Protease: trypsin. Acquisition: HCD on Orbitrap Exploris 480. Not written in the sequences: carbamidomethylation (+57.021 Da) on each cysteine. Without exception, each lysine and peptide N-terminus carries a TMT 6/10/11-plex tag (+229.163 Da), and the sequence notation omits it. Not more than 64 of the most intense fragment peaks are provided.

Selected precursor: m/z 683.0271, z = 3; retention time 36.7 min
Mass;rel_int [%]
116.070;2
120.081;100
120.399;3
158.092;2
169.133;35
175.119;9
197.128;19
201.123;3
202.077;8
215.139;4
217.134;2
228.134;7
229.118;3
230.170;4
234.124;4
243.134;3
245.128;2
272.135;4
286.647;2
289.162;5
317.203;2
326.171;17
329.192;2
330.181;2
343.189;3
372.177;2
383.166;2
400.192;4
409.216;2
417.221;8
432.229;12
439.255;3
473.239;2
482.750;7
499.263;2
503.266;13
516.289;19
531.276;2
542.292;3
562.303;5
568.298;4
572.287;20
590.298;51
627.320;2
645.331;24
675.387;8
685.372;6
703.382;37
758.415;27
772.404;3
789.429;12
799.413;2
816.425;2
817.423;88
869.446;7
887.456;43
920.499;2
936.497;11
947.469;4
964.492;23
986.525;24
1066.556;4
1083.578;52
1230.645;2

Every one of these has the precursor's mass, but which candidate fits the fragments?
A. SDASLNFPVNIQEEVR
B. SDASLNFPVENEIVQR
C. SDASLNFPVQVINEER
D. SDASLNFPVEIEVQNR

Pick D, SDASLNFPVEIEVQNR.

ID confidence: very strong, 99%
Fragment annotation: 175.119 is y1, 289.162 is y2, 417.221 is y3, 516.289 is y4, 645.331 is y5, 758.415 is y6, 887.456 is y7, 986.525 is y8, 1083.578 is y9, 542.292 is y9(2+), 1230.645 is y10, 317.203 is b1, 432.229 is b2, 503.266 is b3, 590.298 is b4, 703.382 is b5, 817.423 is b6, 964.492 is b7, 158.092 is y1-17, 272.135 is y2-17, 400.192 is y3-17, 499.263 is y4-17, 627.320 is y5-18, 869.446 is y7-18, 1066.556 is y9-17, 572.287 is b4-18, 685.372 is b5-18, 799.413 is b6-18, 947.469 is b7-17, 562.303 is a4, 675.387 is a5, 789.429 is a6, 936.497 is a7, 169.133 is internal-PV-28, 197.128 is internal-PV, 201.123 is internal-SL, 215.139 is internal-EI-28, 217.134 is internal-FP-28, 228.134 is internal-LN, 229.118 is internal-VE, 243.134 is internal-EI, 245.128 is internal-FP, 326.171 is internal-PVE, 372.177 is internal-EIE, 439.255 is internal-PVEI, 473.239 is internal-FPVE, 568.298 is internal-PVEIE, 120.081 is Imm-F, 230.170 is tag ion